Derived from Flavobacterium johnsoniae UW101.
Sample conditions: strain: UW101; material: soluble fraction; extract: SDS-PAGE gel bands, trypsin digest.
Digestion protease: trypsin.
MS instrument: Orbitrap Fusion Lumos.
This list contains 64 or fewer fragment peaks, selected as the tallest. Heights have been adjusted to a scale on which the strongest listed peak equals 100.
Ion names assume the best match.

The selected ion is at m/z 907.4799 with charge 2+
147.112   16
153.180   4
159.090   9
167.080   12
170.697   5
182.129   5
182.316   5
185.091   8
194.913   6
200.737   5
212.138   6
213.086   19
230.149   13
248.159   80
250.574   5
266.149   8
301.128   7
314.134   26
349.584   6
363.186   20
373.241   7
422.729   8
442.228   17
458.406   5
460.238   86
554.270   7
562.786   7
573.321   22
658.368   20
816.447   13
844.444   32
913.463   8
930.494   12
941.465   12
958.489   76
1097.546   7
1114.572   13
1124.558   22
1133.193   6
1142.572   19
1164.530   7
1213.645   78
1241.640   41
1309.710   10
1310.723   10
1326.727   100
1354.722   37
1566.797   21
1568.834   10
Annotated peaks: {"147.112": "y1", "248.159": "y2", "363.186": "y3", "460.238": "y4", "573.321": "y5", "658.368": "b6", "844.444": "b7", "958.489": "b8", "1142.572": "b10", "1241.640": "b11", "1354.722": "b12", "1566.797": "b14", "230.149": "y2-H2O", "442.228": "y4-H2O", "941.465": "b8-NH3", "1124.558": "b10-H2O", "562.786": "b10-H2O 2+", "816.447": "a7", "930.494": "a8", "1114.572": "a10", "1213.645": "a11", "1326.727": "a12", "167.080": "int PS-H2O", "185.091": "int PS", "213.086": "int PD", "301.128": "int WN", "314.134": "int PDT", "159.090": "imm W"}
First choice: RMIVSAWNPSVLPDTK - 0.99
Mods: none | Formula: C81H132N22O23S | Share of listed intensity explained: 86% | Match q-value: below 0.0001 | Species: Flavobacterium johnsoniae | Measured neutral mass: 1812.945 Da | Order taken from the database: R1-A6, P9-S10